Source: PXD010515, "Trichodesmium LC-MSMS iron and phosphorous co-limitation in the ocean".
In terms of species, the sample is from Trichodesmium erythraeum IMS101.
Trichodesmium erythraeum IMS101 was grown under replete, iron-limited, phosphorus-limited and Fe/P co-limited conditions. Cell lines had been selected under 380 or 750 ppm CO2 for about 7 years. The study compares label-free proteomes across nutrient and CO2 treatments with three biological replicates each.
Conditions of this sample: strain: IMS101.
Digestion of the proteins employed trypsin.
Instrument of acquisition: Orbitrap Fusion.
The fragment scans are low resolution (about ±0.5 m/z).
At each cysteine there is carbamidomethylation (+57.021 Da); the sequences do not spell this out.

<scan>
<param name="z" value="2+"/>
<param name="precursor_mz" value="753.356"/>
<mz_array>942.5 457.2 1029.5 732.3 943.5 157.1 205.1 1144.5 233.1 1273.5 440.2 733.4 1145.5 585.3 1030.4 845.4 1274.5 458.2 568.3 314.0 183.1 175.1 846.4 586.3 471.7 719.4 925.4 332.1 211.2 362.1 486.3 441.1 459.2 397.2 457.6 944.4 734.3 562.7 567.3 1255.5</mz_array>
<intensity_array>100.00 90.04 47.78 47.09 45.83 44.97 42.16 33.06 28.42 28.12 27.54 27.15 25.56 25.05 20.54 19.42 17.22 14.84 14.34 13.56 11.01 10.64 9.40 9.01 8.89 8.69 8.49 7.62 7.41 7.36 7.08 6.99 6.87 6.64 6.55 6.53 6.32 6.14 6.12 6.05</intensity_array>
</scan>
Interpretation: TMEDSPIFQPGQR (confidence 0.99)
Mods: none; Elemental formula: C64H100N18O22S; Theoretical neutral mass: 1504.6980 Da; Intensity explained: 87%; Backbone bonds with an ion: 9 of 12; Order not shown by the fragments: T1-M2, P10-Q12
Annotated peaks:
175.1 → y1
457.2 → y4
585.3 → y5
732.3 → y6
845.4 → y7
942.5 → y8
471.7 → y8++
1029.5 → y9
1144.5 → y10
1273.5 → y11
233.1 → b2
362.1 → b3
157.1 → y1-H2O
440.2 → y4-NH3
567.3 → y5-H2O
568.3 → y5-NH3
925.4 → y8-NH3
1255.5 → y11-H2O
205.1 → a2
441.1 → y4-NH3 isotope
586.3 → y5 isotope
733.4 → y6 isotope
846.4 → y7 isotope
943.5 → y8 isotope
1030.4 → y9 isotope
1145.5 → y10 isotope
1274.5 → y11 isotope